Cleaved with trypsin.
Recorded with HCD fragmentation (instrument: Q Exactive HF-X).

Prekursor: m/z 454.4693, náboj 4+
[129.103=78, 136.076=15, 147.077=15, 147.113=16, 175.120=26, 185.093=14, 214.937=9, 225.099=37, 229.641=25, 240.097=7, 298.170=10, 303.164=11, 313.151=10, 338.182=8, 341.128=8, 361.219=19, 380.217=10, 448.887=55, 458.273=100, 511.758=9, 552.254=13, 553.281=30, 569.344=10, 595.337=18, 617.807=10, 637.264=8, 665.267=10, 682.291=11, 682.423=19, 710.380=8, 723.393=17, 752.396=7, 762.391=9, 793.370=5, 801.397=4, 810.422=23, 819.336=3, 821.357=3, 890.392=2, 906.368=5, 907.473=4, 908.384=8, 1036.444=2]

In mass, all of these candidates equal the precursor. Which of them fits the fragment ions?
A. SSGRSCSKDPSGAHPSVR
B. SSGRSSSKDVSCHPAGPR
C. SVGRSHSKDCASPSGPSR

Pick A, SSGRSCSKDPSGAHPSVR. Matched b and y ion counts: 14 for A, 1 for B and 1 for C.

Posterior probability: 99%
Fragment ions: 147.077 a2, 175.120 y1, 185.093 PS internal, 229.641 y4^2, 298.170 y5^2, 303.164 y9^3, 313.151 PSGA internal, 361.219 y3, 458.273 y4, 511.758 y10^2, 595.337 y5, 665.267 b7, 723.393 y7, 793.370 b8, 810.422 y8, 890.392 b9-H2O, 907.473 y9, 908.384 b9